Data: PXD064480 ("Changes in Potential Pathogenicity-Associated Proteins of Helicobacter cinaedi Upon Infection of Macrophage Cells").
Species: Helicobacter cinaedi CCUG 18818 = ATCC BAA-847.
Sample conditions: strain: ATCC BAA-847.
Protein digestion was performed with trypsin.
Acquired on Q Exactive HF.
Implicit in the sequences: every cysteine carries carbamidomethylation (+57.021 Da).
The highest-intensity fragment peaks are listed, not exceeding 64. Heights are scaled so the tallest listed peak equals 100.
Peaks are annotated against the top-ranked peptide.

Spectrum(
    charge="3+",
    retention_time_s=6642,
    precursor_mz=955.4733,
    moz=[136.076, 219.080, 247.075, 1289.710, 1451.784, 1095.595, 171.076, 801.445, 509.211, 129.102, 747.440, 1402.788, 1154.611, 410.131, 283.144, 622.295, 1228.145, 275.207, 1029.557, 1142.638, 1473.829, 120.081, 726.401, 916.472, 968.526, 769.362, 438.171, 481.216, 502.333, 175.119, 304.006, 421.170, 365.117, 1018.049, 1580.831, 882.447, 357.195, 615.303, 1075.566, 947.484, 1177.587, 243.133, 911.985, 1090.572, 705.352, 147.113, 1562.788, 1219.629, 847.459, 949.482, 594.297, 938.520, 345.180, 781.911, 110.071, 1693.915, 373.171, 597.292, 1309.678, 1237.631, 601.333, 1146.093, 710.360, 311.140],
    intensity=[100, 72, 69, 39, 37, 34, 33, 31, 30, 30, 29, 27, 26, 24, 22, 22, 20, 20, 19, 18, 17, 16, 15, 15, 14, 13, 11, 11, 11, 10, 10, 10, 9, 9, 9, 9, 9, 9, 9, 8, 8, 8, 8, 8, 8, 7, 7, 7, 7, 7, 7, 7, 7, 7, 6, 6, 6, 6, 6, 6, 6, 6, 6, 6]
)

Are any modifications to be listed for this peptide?
No, none to report.

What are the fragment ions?
147.113 y1, 275.207 y2, 747.440 y6, 1095.595 y9, 1451.784 y12, 726.401 y12²⁺, 1580.831 y13, 1693.915 y14, 847.459 y14²⁺, 911.985 y15²⁺, 968.526 y16²⁺, 1018.049 y17²⁺, 1075.566 y18²⁺, 1154.611 y20²⁺, 1228.145 y21²⁺, 1309.678 y22²⁺, 247.075 b2, 410.131 b3, 129.102 y1-H2O, 1562.788 y13-H2O, 781.911 y13-H2O²⁺, 1146.093 y20-NH3²⁺, 1219.629 y21-NH3²⁺, 219.080 a2, 949.482 precursor-H2O³⁺, 243.133 int. LE, 283.144 int. YF-CO, 311.140 int. YF, 357.195 int. PMK, 373.171 int. GTDV, 421.170 int. FGTD, 601.333 int. PFLDK, 705.352 int. PMKPNH, 110.071 immonium H, 120.081 immonium F, 136.076 immonium Y

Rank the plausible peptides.
DMYFGTDVLEIEPMKPNHPFLDKK - 0.99
Looks chimeric with: GENHAIFLLDSPDIITR, charge 2, m/z 956.00; its peaks: 175.119 y1, 438.171 b4, 502.333 y4, 509.211 b5, 622.295 b6, 769.362 b7, 801.445 y7, 882.447 b8, 916.472 y8, 1029.557 y9, 1142.638 y10, 1289.710 y11, 1402.788 y12, 1473.829 y13